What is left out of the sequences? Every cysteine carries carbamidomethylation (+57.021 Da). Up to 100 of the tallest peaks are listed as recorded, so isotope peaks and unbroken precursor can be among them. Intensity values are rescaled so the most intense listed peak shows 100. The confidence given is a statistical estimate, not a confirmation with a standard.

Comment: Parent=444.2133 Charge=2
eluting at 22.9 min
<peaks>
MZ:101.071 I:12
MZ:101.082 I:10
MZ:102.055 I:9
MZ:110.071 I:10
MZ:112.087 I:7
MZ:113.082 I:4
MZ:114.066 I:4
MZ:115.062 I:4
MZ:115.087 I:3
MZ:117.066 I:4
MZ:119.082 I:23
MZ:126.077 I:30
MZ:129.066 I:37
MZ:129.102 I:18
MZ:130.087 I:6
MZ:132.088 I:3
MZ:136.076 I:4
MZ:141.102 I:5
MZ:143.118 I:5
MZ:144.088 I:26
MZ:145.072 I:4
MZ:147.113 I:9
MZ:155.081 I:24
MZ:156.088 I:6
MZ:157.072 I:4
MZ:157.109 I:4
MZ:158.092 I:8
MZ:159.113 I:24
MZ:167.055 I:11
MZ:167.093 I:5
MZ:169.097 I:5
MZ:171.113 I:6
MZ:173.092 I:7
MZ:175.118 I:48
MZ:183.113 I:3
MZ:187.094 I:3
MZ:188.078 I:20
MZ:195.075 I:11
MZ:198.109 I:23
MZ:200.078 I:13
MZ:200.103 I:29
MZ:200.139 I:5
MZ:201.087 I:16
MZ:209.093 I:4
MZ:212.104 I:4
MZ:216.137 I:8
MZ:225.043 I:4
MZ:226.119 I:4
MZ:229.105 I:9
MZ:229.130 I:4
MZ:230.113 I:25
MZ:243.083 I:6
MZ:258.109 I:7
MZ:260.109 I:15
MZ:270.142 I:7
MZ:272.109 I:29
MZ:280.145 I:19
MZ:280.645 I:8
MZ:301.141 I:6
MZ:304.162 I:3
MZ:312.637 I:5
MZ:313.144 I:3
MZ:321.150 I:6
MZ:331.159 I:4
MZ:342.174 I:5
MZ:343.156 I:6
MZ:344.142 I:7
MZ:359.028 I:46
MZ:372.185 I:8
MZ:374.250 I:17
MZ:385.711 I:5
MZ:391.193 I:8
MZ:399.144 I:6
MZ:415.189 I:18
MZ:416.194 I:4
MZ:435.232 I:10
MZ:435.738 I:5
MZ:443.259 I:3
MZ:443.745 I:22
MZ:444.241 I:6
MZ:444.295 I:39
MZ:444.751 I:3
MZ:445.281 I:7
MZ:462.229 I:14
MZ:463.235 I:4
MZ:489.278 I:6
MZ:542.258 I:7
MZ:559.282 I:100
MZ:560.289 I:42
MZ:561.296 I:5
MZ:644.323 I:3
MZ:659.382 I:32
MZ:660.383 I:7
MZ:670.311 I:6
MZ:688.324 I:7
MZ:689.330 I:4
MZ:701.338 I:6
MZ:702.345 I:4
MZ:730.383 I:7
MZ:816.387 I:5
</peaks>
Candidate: AGAEPASER
Conf.: firm
Mods: none
Chemical formula: C35H58N12O15
Calculated mass: 886.4145 Da
Explained intensity: 34%
Backbone bonds with an ion: 8 of 8
Stretches of unproven order: none
Assigned peaks:
175.118  y_1
304.162  y_2
391.193  y_3
462.229  y_4
559.282  y_5
280.145  y_5++
688.324  y_6
816.387  y_8
129.066  b_2
200.103  b_3
157.109  y_1-H2O
158.092  y_1-NH3
542.258  y_5-NH3
670.311  y_6-H2O
101.071  a_2
258.109  int GAE
102.055  E immonium
112.087  R-NH3 immonium
280.645  y_5++ isotope
463.235  y_4 isotope
560.289  y_5 isotope
561.296  y_5 2nd isotope
689.330  y_6 isotope

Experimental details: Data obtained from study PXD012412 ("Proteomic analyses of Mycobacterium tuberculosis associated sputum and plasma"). Organisms in this study: Mycobacterium tuberculosis and Homo sapiens. Proteins digested by filter-aided sample preparation (FASP) with trypsin; shotgun LC-MS/MS on an Ultimate 3000 nano-LC coupled to a Q Exactive mass spectrometer, data-dependent acquisition. Enzyme: trypsin. Fragmentation was carried out by HCD, with Q Exactive as the instrument.